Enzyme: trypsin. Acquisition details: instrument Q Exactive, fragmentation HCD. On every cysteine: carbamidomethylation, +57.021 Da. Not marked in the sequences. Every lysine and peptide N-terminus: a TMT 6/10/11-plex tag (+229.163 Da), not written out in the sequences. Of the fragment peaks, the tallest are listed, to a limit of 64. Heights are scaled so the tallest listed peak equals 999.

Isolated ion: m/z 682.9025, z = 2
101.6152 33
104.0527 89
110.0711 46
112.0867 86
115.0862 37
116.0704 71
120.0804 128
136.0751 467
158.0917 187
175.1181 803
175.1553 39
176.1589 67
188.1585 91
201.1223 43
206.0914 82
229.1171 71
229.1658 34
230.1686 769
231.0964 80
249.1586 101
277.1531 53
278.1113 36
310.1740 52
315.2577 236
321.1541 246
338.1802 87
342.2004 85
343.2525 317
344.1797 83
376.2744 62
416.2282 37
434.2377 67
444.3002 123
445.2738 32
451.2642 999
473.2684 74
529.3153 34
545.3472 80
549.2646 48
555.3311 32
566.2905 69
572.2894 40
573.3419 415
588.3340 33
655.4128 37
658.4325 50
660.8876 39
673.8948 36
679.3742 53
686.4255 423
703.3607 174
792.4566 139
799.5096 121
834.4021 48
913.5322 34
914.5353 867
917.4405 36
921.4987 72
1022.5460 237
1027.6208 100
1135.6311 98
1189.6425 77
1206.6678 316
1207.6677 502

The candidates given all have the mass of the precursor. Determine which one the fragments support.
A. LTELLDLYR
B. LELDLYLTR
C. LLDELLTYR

Answer: A, LTELLDLYR. The counts of b and y ions that match are 15 for A, 3 for B and 5 for C.

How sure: 0.99
Explained peaks:
| m/z | ion |
|---|---|
| 112.0867 | imm R-NH3 |
| 136.0751 | imm Y |
| 158.0917 | y1-NH3 |
| 175.1181 | y1 |
| 201.1223 | int(LD-CO) |
| 229.1171 | int(LD) |
| 230.1686 | intact tag |
| 231.0964 | int(TE) |
| 249.1586 | int(LY-CO) |
| 277.1531 | int(LY) |
| 315.2577 | a1 |
| 321.1541 | y2-NH3 |
| 338.1802 | y2 |
| 342.2004 | int(LLD) |
| 343.2525 | b1 |
| 344.1797 | int(TEL) |
| 434.2377 | y3-NH3 |
| 444.3002 | b2 |
| 451.2642 | y3 |
| 545.3472 | a3 |
| 549.2646 | y4-NH3 |
| 555.3311 | b3-H2O |
| 566.2905 | y4 |
| 573.3419 | b3 |
| 658.4325 | a4 |
| 673.8948 | parent-H2O²⁺ |
| 679.3742 | y5 |
| 686.4255 | b4 |
| 792.4566 | y6 |
| 799.5096 | b5 |
| 914.5353 | b6 |
| 921.4987 | y7 |
| 1022.5460 | y8 |
| 1027.6208 | b7 |